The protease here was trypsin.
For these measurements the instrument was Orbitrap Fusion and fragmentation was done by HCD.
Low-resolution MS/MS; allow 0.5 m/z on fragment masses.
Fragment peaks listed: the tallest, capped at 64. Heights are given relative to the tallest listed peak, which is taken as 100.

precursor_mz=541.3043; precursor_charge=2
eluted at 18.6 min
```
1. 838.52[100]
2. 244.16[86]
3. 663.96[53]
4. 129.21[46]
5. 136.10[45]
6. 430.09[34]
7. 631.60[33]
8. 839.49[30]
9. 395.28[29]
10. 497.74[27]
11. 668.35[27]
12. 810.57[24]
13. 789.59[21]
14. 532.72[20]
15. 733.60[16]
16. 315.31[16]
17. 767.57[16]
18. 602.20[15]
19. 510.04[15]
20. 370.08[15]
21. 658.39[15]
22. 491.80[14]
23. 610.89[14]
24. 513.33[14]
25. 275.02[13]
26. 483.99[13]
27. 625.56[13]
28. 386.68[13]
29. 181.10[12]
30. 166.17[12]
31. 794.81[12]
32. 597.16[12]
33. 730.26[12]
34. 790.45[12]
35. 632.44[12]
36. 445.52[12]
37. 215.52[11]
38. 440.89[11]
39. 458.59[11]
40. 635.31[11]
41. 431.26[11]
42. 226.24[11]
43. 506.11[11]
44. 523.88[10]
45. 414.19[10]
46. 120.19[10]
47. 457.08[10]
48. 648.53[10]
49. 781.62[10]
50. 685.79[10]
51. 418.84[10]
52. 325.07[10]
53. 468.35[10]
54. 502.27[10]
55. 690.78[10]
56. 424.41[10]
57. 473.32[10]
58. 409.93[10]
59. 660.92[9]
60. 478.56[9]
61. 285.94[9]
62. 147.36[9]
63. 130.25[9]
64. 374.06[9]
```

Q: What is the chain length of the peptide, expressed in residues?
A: The peptide is 10 residues long.

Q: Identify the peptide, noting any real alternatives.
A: GPLRDEVAPK
Assignment confidence: 0.99
Runners-up: none found

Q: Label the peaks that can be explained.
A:
838.52,b8
244.16,y2
129.21,y1-H2O
839.49,b8 13C
668.35,b6
315.31,y3
658.39,y6
226.24,y2-H2O
414.19,y4
424.41,b4

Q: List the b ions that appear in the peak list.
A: b4, b6 and b8.